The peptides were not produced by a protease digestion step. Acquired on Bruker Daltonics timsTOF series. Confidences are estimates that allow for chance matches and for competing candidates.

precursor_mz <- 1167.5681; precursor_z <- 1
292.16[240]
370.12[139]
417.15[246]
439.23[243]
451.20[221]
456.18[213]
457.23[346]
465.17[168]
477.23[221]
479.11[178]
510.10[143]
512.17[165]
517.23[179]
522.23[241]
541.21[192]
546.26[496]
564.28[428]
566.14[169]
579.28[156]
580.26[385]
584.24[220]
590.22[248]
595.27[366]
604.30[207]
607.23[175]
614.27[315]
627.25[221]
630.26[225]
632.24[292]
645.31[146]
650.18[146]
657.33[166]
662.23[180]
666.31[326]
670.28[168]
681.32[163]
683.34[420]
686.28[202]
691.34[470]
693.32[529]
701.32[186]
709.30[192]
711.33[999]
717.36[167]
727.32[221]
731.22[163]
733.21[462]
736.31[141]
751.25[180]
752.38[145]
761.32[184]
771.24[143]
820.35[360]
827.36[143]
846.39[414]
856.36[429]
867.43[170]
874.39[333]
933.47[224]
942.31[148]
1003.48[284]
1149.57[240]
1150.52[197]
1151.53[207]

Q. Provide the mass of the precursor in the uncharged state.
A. 1166.561 Da = 1 × (m/z − 1.00728).

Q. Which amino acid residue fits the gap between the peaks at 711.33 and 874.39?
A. That is a gap of 163.06, so it matches tyrosine (Y) (residue mass 163.06).

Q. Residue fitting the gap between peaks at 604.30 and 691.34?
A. Here the gap is 87.04, a match for serine (S) with its residue mass of 87.03.

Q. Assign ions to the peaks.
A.
457.23: y3
604.30: y4
691.34: y5
933.47: y7
477.23: b4
711.33: b6
874.39: b7
439.23: y3-H2O
546.26: b5-H2O
693.32: b6-H2O
683.34: a6
846.39: a7
1149.57: parent-H2O
1150.52: parent-NH3
1151.53: parent-NH3+i

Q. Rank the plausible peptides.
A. {"AYLESFYKF": "secure, 99%"}

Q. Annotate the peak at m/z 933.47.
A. m/z: 933.47 | Ion: y7 | Description: the last 7 residues (LESFYKF), charge 1+

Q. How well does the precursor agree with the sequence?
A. Computed m/z 1167.5721, giving -3.4 ppm error.

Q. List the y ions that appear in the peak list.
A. y3, y4, y5 and y7.